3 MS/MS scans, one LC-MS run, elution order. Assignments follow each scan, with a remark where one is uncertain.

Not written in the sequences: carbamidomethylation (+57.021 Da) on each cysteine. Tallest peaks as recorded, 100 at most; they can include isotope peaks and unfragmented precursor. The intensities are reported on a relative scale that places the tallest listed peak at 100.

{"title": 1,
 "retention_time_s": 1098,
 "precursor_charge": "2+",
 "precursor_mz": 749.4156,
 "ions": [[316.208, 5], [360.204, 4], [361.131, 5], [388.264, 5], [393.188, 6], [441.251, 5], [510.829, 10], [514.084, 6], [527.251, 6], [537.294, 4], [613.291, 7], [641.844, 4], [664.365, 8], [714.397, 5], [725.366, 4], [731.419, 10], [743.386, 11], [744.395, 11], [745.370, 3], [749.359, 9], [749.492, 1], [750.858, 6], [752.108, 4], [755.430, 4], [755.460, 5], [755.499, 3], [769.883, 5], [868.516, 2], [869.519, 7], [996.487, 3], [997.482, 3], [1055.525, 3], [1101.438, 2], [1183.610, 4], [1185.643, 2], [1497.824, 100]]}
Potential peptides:
- GIGGGCKLPTNKPKA (confidence 0.90)
Modified residues: only the fixed ones
Molecular formula: C64H112N20O19S
Share of listed intensity explained: 12%
Cleavages seen: 5 of 14
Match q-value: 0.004
Protein: Uncharacterized protein (CCNA_00398, A0A0H3C6R0)
Protein's organism: Caulobacter vibrioides
Fragment matches:
| m/z | ion |
|---|---|
| 755.430 | y7 |
| 868.516 | y8 |
| 664.365 | y13 2+ |
| 743.386 | b8 |
| 1055.525 | b11 |
| 1183.610 | b12 |
| 725.366 | b8-H2O |

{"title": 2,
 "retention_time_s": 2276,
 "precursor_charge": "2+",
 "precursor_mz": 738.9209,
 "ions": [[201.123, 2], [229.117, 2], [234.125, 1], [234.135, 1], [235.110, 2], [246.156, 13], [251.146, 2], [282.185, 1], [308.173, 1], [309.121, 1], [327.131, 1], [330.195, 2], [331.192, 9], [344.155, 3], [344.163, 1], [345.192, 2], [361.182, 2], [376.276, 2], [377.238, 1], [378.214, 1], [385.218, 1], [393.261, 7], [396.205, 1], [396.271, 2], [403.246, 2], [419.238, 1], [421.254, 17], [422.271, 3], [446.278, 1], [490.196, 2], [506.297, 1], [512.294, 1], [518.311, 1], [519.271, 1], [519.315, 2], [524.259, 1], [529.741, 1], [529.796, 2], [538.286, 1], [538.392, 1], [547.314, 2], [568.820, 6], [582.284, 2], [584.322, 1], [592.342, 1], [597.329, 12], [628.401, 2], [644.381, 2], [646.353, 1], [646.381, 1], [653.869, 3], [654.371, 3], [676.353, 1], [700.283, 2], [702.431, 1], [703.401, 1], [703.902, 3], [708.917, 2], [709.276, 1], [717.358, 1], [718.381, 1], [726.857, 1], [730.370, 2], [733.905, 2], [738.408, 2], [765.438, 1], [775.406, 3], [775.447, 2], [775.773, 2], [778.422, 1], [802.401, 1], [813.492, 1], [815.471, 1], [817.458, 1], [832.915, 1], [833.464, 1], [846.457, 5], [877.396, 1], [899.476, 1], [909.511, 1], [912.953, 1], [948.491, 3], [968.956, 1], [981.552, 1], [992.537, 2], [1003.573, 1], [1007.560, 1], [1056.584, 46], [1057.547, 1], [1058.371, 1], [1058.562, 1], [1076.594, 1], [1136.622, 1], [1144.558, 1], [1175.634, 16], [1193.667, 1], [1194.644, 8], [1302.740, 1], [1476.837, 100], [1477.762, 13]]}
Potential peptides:
- AVIHPLAMVAIDAR (confidence 0.99)
Modified residues: none
Molecular formula: C66H113N19O17S
Share of listed intensity explained: 64%
Cleavages seen: 12 of 13
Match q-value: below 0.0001
Protein: NAD kinase (nadK, P58056)
Protein's organism: Caulobacter vibrioides
Fragment matches:
| m/z | ion |
|---|---|
| 246.156 | y2 |
| 361.182 | y3 |
| 644.381 | y6 |
| 775.406 | y7 |
| 846.457 | y8 |
| 1056.584 | y10 |
| 1193.667 | y11 |
| 597.329 | y11 2+ |
| 653.869 | y12 2+ |
| 703.401 | y13 2+ |
| 421.254 | b4 |
| 518.311 | b5 |
| 702.431 | b7 |
| 833.464 | b8 |
| 1003.573 | b10 |
| 1302.740 | b13 |
| 344.155 | y3-NH3 |
| 1175.634 | y11-H2O |
| 403.246 | b4-H2O |
| 815.471 | b8-H2O |
| 393.261 | a4 |
| 1476.837 | parent |
| 419.238 | HPLA internal |
| 512.294 | PLAMV internal |
| 654.371 | y12 2+ iso1 |

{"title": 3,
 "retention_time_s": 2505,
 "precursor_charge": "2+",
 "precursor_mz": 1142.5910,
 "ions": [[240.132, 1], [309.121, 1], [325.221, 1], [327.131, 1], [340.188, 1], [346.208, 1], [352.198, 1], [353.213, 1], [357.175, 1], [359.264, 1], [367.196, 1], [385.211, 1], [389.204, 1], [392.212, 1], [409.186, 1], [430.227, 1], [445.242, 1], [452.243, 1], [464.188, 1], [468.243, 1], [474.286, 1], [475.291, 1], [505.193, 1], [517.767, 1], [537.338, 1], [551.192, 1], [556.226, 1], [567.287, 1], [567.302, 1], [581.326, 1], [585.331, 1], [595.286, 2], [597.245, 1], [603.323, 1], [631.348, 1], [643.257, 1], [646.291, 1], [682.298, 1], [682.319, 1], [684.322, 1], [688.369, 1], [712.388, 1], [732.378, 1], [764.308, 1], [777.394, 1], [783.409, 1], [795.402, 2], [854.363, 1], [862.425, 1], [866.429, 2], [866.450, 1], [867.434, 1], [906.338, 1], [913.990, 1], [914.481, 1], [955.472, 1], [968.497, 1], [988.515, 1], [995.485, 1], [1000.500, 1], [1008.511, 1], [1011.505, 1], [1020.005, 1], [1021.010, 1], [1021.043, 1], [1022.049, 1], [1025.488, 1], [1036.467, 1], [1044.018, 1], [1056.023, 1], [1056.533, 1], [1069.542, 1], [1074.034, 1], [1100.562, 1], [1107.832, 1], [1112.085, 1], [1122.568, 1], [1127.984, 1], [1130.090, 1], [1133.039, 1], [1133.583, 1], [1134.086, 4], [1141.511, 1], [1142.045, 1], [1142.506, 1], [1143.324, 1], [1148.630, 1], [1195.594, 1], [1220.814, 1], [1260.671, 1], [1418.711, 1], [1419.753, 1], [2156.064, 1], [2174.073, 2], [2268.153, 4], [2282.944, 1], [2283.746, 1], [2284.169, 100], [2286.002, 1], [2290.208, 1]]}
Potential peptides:
- ENTLHSIAPALIYEEEDLVK (confidence 0.60)
Fragment matches:
| m/z | ion |
|---|---|
| 359.264 | y3 |
| 474.286 | y4 |
| 603.323 | y5 |
| 732.378 | y6 |
| 913.990 | y16 2+ |
| 1021.043 | y18 2+ |
| 595.286 | b5 |
| 682.319 | b6 |
| 795.402 | b7 |
| 866.429 | b8 |
| 517.767 | b10 2+ |
| 1260.671 | b12 |
| 712.388 | b13 2+ |
| 1020.005 | b18 2+ |
| 1069.542 | b19 2+ |
| 585.331 | y5-H2O |
| 327.131 | b3-H2O |
| 777.394 | b7-H2O |
| 1011.505 | b18-NH3 2+ |
| 567.287 | a5 |
| 1133.583 | parent-H2O 2+ |
| 1134.086 | parent-NH3 2+ |
| 2284.169 | parent |
| 475.291 | y4 iso1 |
| 867.434 | b8 iso1 |

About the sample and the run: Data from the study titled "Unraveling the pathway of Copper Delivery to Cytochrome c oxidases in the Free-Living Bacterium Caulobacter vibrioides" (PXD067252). The biological material was derived from Caulobacter vibrioides NA1000. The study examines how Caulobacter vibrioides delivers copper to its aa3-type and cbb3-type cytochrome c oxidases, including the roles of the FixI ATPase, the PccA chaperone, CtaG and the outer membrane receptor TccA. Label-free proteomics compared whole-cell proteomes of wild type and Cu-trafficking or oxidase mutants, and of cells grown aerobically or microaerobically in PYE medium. The sample: strain: NA1000; material: whole cells. Protein cleavage by trypsin. Instrument | timsTOF Pro.